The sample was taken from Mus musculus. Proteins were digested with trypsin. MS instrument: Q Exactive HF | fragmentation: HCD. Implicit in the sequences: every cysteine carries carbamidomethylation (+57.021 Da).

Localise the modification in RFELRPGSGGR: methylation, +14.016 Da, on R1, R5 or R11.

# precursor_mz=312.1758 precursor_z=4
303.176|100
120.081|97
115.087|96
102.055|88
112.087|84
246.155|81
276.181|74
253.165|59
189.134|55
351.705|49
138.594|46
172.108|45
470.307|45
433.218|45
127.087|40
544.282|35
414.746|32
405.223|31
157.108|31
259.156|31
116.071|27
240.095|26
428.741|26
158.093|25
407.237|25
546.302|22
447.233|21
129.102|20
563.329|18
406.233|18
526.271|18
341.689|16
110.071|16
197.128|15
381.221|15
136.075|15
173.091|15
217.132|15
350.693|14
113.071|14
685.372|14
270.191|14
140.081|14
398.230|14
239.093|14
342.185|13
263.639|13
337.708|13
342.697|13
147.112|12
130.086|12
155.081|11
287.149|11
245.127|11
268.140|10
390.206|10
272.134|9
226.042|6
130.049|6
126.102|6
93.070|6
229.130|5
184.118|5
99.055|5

It sits on R11: RFELRPGSGGR(+14.02). Fits R11, not R5: y1 at 189.134, y2 at 246.155 and y3 at 303.176. The fragment evidence, y1 at 189.134, y2 at 246.155 and y3 at 303.176, agrees with R11 but not with R1.

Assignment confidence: 90%
Assigned peaks: 303.176 y3, 120.081 immonium F, 102.055 immonium E, 112.087 immonium R-NH3, 246.155 y2, 276.181 a2, 189.134 y1, 351.705 b5^2, 172.108 y1-NH3, 433.218 b3, 127.087 internal PG-CO, 544.282 y6, 405.223 a3, 428.741 b7^2, 407.237 y8^2, 546.302 b4, 447.233 y5, 526.271 y6-H2O, 341.689 y7-H2O^2, 350.693 y7^2, 685.372 b5-NH3, 270.191 internal LR, 398.230 y8-H2O^2, 342.185 y7-NH3^2, 263.639 y6-H2O^2, 342.697 b5-H2O^2, 155.081 internal PG, 287.149 b2-NH3, 390.206 y4, 229.130 y2-NH3